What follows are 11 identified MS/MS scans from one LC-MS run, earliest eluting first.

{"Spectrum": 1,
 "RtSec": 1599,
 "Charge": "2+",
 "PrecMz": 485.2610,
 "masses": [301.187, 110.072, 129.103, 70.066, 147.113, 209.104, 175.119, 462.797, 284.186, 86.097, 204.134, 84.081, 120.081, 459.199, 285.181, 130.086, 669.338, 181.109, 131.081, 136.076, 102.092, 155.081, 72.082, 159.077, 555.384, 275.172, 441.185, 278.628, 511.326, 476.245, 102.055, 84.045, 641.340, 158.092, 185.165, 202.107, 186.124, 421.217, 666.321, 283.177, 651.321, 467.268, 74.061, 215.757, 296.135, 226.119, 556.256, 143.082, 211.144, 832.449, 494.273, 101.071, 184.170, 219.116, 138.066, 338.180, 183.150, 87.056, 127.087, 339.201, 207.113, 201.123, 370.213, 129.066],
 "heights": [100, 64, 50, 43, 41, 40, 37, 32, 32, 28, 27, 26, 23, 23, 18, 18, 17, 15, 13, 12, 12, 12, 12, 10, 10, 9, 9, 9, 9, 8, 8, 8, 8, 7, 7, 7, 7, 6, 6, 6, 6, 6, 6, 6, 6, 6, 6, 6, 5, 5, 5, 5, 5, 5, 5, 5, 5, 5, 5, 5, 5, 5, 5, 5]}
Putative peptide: HASYPLPGK, 99%
Fragment ions:
* 147.113 = y(1)
* 204.134 = y(2)
* 301.187 = y(3)
* 511.326 = y(5)
* 832.449 = y(8)
* 209.104 = b(2)
* 296.135 = b(3)
* 459.199 = b(4)
* 556.256 = b(5)
* 278.628 = b(5)^2+
* 669.338 = b(6)
* 129.103 = y(1)-H2O
* 130.086 = y(1)-NH3
* 186.124 = y(2)-H2O
* 283.177 = y(3)-H2O
* 441.185 = b(4)-H2O
* 651.321 = b(6)-H2O
* 181.109 = a(2)
* 641.340 = a(6)
* 127.087 = int(PG-CO)
* 131.081 = int(AS-CO)
* 155.081 = int(PG)
* 159.077 = int(AS)
* 183.150 = int(PL-CO)
* 211.144 = int(PL)
* 70.066 = imm. P
* 84.081 = imm. K-NH3
* 86.097 = imm. L/I
* 110.072 = imm. H
* 136.076 = imm. Y

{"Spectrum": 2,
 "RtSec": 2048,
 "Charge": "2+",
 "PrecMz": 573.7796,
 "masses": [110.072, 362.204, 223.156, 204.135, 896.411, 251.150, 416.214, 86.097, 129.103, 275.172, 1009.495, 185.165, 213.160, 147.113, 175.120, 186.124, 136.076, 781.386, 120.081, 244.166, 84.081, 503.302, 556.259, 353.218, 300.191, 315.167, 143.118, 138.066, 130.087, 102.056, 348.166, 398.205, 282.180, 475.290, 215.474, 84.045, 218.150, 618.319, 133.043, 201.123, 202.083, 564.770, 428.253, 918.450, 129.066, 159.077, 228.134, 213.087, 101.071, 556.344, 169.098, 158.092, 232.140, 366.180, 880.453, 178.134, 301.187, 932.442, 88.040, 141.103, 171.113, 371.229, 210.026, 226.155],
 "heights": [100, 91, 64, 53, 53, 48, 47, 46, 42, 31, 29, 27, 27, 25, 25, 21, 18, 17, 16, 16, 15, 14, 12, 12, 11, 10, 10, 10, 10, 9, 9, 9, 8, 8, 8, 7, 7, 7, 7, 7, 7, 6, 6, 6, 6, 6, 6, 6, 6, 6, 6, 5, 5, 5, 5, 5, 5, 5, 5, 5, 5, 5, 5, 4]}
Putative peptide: HLDYDQLSR, 99%
Fragment ions:
* 175.120 = y(1)
* 618.319 = y(5)
* 781.386 = y(6)
* 896.411 = y(7)
* 1009.495 = y(8)
* 251.150 = b(2)
* 366.180 = b(3)
* 158.092 = y(1)-NH3
* 348.166 = b(3)-H2O
* 223.156 = a(2)
* 564.770 = precursor-H2O^2+
* 84.045 = imm. Q-NH3
* 86.097 = imm. L/I
* 88.040 = imm. D
* 101.071 = imm. Q
* 110.072 = imm. H
* 136.076 = imm. Y

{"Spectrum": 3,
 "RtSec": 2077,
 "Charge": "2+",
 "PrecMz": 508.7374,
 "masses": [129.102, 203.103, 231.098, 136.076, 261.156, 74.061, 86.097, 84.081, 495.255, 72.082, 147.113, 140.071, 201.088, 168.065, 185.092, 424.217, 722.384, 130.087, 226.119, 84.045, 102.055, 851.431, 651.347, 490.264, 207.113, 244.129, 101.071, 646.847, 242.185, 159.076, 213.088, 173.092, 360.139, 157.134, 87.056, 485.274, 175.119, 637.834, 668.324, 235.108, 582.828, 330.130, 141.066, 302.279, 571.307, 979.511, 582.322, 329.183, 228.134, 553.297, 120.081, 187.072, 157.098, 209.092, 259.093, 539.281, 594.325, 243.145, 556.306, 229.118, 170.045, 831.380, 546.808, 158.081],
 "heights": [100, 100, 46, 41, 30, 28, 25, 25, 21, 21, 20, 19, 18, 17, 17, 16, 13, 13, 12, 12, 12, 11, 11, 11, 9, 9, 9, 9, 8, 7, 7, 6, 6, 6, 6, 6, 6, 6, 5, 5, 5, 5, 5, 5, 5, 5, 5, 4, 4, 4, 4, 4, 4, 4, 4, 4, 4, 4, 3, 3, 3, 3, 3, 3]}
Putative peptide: GGAYESFTGK, 90%
Fragment ions:
* 147.113 = y(1)
* 539.281 = y(5)
* 668.324 = y(6)
* 831.380 = y(7)
* 129.102 = y(1)-H2O
* 130.087 = y(1)-NH3
* 87.056 = a(2)
* 74.061 = imm. T
* 84.045 = imm. E-H2O
* 84.081 = imm. K-NH3
* 102.055 = imm. E
* 120.081 = imm. F
* 136.076 = imm. Y
Likely also present: TEEALKEAGVAYNK [z=3] - b(2) 231.098, y(2) 261.156, b(3) 360.139, y(3) 424.217, y(4) 495.255, y(5) 594.325, y(6) 651.347, y(7) 722.384, y(8) 851.431

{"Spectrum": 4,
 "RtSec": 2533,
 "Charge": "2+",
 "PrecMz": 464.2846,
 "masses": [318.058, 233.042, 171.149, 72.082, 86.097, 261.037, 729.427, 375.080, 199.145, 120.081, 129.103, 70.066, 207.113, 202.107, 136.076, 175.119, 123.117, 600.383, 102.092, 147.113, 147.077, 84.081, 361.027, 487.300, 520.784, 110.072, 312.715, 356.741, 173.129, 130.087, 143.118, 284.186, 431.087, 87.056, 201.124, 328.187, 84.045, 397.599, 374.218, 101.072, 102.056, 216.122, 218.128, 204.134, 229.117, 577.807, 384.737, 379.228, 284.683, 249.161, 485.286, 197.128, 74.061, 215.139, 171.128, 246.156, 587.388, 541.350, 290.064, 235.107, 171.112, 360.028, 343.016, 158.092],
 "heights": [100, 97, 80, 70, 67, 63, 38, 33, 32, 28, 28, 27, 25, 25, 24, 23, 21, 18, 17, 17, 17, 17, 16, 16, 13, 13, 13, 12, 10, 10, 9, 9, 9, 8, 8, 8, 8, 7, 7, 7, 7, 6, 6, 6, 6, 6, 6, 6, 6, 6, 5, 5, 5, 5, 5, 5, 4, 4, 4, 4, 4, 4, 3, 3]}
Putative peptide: VVEIIQAR, 99%
Fragment ions:
* 175.119 = y(1)
* 246.156 = y(2)
* 374.218 = y(3)
* 487.300 = y(4)
* 600.383 = y(5)
* 729.427 = y(6)
* 199.145 = b(2)
* 328.187 = b(3)
* 158.092 = y(1)-NH3
* 171.149 = a(2)
* 72.082 = imm. V
* 84.045 = imm. E-H2O
* 86.097 = imm. L/I
* 101.072 = imm. Q
* 102.056 = imm. E

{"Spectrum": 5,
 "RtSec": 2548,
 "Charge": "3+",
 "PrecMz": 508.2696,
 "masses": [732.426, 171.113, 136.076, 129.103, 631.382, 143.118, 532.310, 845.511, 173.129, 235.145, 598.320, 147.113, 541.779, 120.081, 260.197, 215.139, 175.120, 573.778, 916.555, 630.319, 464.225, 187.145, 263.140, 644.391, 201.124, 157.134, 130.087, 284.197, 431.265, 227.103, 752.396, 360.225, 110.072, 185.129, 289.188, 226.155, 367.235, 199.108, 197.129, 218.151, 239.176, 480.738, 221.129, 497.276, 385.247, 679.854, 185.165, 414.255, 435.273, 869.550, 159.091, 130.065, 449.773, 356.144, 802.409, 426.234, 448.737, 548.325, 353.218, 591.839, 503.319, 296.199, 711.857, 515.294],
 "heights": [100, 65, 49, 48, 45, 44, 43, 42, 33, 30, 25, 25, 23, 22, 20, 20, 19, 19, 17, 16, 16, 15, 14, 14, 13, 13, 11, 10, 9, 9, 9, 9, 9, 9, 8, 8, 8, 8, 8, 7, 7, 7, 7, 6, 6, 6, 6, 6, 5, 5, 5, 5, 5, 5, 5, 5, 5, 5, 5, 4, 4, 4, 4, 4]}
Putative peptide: KM[Oxidation]NWETTLKDLK, 90%
Fragment ions:
* 147.113 = y(1)
* 260.197 = y(2)
* 503.319 = y(4)
* 129.103 = y(1)-H2O
* 130.087 = y(1)-NH3
* 679.854 = b(11)-H2O^2+
* 159.091 = imm. W
Likely also present: VAITVTAAAAK [z=2] - b(2) 171.113, y(2) 218.151, b(3) 284.197, y(3) 289.188, y(4) 360.225, b(4) 385.247, y(5) 431.265, y(6) 532.310, y(7) 631.382, y(8) 732.426, y(9) 845.511

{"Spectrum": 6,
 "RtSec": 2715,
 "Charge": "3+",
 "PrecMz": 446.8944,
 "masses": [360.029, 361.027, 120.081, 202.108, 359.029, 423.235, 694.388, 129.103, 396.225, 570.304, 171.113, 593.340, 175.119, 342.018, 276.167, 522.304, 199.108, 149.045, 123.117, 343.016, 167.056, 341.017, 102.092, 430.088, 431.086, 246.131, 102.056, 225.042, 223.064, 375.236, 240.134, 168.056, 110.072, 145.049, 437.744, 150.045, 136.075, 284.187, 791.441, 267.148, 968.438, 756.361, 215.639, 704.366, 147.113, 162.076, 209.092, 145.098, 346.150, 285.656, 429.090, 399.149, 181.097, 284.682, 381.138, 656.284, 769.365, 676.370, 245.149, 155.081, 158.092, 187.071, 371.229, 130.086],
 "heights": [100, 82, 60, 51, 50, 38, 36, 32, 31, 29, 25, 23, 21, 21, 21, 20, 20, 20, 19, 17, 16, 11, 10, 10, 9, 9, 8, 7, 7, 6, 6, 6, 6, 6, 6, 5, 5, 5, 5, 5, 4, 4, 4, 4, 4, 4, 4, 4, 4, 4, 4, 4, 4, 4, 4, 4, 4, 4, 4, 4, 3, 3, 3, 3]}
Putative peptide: IKEPDGEFFTR, 99%
Fragment ions:
* 175.119 = y(1)
* 276.167 = y(2)
* 423.235 = y(3)
* 570.304 = y(4)
* 285.656 = y(4)^2+
* 756.361 = y(6)
* 968.438 = y(8)
* 371.229 = b(3)
* 769.365 = b(7)
* 158.092 = y(1)-NH3
* 102.056 = imm. E
* 120.081 = imm. F
Likely also present: TPTAFSLR [z=2] - b(2) 199.108, y(3) 375.236, y(4) 522.304, y(5) 593.340, y(6) 694.388, y(7) 791.441

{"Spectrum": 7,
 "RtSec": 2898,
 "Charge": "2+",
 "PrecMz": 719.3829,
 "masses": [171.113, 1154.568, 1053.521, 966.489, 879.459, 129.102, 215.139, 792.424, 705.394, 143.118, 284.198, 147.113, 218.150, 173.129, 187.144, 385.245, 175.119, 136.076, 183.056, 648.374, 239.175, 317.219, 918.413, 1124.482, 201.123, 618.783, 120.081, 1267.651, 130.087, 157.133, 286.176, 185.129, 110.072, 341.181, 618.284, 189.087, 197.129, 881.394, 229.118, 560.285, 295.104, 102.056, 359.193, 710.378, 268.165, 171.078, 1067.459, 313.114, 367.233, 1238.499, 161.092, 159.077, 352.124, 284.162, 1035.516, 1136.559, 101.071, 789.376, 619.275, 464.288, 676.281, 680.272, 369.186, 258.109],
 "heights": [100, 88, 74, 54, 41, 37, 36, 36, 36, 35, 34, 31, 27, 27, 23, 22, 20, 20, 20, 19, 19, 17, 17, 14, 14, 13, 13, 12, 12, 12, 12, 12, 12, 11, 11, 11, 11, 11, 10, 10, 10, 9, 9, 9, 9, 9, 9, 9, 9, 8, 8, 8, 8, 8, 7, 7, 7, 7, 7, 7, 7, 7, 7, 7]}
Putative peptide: VAITSSSSGPSFVAK, 99%
Fragment ions:
* 147.113 = y(1)
* 218.150 = y(2)
* 317.219 = y(3)
* 464.288 = y(4)
* 648.374 = y(6)
* 705.394 = y(7)
* 792.424 = y(8)
* 879.459 = y(9)
* 966.489 = y(10)
* 1053.521 = y(11)
* 1154.568 = y(12)
* 1267.651 = y(13)
* 171.113 = b(2)
* 284.198 = b(3)
* 385.245 = b(4)
* 129.102 = y(1)-H2O
* 130.087 = y(1)-NH3
* 201.123 = y(2)-NH3
* 1035.516 = y(11)-H2O
* 1136.559 = y(12)-H2O
* 367.233 = b(4)-H2O
* 143.118 = a(2)
* 710.378 = precursor-H2O^2+
* 157.133 = int(AI-CO)
* 161.092 = int(TS-CO)
* 171.078 = int(TS-H2O)
* 185.129 = int(AI)
* 187.144 = int(IT-CO)
* 189.087 = int(TS)
* 197.129 = int(IT-H2O)
* 215.139 = int(IT)
* 268.165 = int(AIT-H2O)
* 286.176 = int(AIT)
* 120.081 = imm. F

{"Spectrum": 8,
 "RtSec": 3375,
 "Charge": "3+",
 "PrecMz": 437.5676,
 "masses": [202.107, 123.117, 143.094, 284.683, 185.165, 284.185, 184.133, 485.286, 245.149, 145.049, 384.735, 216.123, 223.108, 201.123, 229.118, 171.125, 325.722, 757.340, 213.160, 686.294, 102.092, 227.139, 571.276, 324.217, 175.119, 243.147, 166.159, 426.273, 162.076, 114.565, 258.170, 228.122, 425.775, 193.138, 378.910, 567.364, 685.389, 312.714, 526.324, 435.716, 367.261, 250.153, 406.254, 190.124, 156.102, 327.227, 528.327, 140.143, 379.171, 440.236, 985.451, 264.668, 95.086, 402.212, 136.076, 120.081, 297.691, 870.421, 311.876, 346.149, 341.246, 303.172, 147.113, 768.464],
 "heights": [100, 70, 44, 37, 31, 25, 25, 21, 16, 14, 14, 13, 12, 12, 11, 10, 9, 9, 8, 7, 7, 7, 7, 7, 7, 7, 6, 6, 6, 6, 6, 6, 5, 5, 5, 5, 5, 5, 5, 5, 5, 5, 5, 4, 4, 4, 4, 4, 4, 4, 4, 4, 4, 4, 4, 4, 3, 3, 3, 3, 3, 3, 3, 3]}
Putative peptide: LVLDLADMHQR, 90%
Fragment ions:
* 175.119 = y(1)
* 440.236 = y(3)
* 571.276 = y(4)
* 757.340 = y(6)
* 379.171 = y(6)^2+
* 870.421 = y(7)
* 435.716 = y(7)^2+
* 985.451 = y(8)
* 213.160 = b(2)
* 185.165 = a(2)

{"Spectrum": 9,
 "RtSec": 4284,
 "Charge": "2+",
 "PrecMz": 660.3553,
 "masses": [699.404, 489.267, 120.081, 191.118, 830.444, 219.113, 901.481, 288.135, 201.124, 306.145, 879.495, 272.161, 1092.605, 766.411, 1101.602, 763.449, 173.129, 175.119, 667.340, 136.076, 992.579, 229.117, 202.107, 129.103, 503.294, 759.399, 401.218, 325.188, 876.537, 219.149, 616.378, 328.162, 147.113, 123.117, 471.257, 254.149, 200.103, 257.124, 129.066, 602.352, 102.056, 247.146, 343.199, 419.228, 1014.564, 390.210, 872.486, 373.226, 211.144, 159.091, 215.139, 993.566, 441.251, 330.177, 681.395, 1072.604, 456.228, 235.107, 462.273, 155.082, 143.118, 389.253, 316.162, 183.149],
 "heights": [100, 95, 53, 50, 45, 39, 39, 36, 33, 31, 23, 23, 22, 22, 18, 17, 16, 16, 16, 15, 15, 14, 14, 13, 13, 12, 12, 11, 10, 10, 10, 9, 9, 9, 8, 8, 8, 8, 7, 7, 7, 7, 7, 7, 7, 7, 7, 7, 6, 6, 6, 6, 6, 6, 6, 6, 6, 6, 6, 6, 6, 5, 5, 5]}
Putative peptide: AFSLAMPLPSGTK, 99%
Fragment ions:
* 147.113 = y(1)
* 489.267 = y(5)
* 602.352 = y(6)
* 699.404 = y(7)
* 830.444 = y(8)
* 901.481 = y(9)
* 1014.564 = y(10)
* 1101.602 = y(11)
* 219.113 = b(2)
* 306.145 = b(3)
* 419.228 = b(4)
* 129.103 = y(1)-H2O
* 471.257 = y(5)-H2O
* 681.395 = y(7)-H2O
* 288.135 = b(3)-H2O
* 401.218 = b(4)-H2O
* 191.118 = a(2)
* 173.129 = int(SL-CO)
* 183.149 = int(PL-CO)
* 201.124 = int(SL)
* 211.144 = int(PL)
* 235.107 = int(FS)
* 254.149 = int(SLA-H2O)
* 272.161 = int(SLA)
* 120.081 = imm. F

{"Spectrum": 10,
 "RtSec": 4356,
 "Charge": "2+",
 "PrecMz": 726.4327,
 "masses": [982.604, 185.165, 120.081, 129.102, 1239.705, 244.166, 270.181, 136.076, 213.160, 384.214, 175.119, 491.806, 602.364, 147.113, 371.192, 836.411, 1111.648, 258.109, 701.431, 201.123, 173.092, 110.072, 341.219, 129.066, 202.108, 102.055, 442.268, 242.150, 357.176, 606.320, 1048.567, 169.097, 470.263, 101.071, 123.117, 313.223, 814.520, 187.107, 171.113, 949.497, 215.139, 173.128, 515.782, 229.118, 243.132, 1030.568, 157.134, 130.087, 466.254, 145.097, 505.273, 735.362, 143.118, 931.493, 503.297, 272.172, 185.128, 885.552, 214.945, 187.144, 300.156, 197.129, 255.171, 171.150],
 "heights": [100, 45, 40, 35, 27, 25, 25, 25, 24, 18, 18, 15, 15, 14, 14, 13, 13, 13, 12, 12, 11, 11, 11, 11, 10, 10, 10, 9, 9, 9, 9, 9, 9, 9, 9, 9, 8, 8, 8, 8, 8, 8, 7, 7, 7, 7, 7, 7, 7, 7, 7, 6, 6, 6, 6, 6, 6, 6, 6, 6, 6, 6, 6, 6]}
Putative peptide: VLGAEPALVVQLSR, 99%
Fragment ions:
* 175.119 = y(1)
* 503.297 = y(4)
* 602.364 = y(5)
* 701.431 = y(6)
* 814.520 = y(7)
* 885.552 = y(8)
* 982.604 = y(9)
* 491.806 = y(9)^2+
* 1111.648 = y(10)
* 1239.705 = y(12)
* 213.160 = b(2)
* 270.181 = b(3)
* 341.219 = b(4)
* 470.263 = b(5)
* 185.165 = a(2)
* 313.223 = a(4)
* 442.268 = a(5)
* 242.150 = int(LGA)
* 258.109 = int(GAE)
* 371.192 = int(LGAE)
* 101.071 = imm. Q
* 102.055 = imm. E

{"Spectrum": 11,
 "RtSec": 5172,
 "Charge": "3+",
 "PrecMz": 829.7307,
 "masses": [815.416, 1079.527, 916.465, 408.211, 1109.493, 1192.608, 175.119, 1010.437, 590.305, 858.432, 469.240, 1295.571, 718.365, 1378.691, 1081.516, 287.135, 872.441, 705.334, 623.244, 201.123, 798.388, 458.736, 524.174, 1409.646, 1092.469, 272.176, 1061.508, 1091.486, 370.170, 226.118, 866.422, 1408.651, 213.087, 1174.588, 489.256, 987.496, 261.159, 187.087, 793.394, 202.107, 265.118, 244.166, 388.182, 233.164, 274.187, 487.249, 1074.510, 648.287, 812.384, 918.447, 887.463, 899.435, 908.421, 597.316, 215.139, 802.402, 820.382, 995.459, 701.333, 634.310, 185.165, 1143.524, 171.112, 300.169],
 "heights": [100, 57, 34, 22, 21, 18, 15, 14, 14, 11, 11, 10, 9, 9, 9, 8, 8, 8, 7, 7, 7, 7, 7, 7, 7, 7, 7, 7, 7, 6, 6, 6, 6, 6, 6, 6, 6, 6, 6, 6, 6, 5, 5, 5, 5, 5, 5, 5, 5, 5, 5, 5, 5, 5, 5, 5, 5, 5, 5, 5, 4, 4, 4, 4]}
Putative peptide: TGQTVFM[Oxidation]NDVWLYTPQTGAWR, 99%
Fragment ions:
* 175.119 = y(1)
* 489.256 = y(4)
* 590.305 = y(5)
* 718.365 = y(6)
* 815.416 = y(7)
* 408.211 = y(7)^2+
* 916.465 = y(8)
* 458.736 = y(8)^2+
* 1079.527 = y(9)
* 1192.608 = y(10)
* 1378.691 = y(11)
* 287.135 = b(3)
* 388.182 = b(4)
* 487.249 = b(5)
* 1109.493 = b(10)
* 1295.571 = b(11)
* 1408.651 = b(12)
* 701.333 = y(6)-NH3
* 798.388 = y(7)-NH3
* 899.435 = y(8)-NH3
* 1061.508 = y(9)-H2O
* 370.170 = b(4)-H2O
* 469.240 = b(5)-H2O
* 1091.486 = b(10)-H2O
* 1092.469 = b(10)-NH3
* 201.123 = int(TV)
* 226.118 = int(PQ)
* 265.118 = int(YT)
* 272.176 = int(WL-CO)
* 300.169 = int(WL)
* 1409.646 = b(12) isotope

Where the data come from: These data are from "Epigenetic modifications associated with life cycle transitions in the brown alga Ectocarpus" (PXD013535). The sample comes from Ectocarpus siliculosus. The sample: strain: Ec32; material: histones from isolated nuclei; extract: acid-extracted histones, SDS-PAGE gel band, protease digest. The protein sample was treated with trypsin for digestion. The spectra come from Q Exactive HF-X, and fragmentation was by HCD.